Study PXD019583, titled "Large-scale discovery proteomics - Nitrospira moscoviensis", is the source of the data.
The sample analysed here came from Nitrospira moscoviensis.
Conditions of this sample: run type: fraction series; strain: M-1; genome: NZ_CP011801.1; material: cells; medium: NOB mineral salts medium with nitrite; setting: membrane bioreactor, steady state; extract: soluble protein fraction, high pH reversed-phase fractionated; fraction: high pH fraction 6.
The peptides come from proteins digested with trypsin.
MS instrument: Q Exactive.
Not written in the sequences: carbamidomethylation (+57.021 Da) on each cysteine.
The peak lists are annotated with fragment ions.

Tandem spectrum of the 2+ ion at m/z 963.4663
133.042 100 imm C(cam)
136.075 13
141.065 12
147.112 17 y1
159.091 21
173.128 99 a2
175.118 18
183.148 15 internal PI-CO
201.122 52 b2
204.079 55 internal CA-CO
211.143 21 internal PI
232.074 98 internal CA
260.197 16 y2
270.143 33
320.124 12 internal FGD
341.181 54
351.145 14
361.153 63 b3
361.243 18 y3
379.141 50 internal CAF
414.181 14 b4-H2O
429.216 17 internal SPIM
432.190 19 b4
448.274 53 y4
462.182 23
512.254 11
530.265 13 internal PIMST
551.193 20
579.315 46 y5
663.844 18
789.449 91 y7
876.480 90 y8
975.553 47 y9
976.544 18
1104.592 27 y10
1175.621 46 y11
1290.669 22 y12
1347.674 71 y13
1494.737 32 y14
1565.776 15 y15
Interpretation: TVCAFGDAEVSPIMSTLK (prob. 99%)
Mass error: -4.9 ppm; Intensity explained: 83%; Bond coverage: 15 of 17; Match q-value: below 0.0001; From protein: NADH-quinone oxidoreductase subunit F (nuoF, A0A0K2G7R9); Protein positions: 390-407; Neutral mass: 1924.918 Da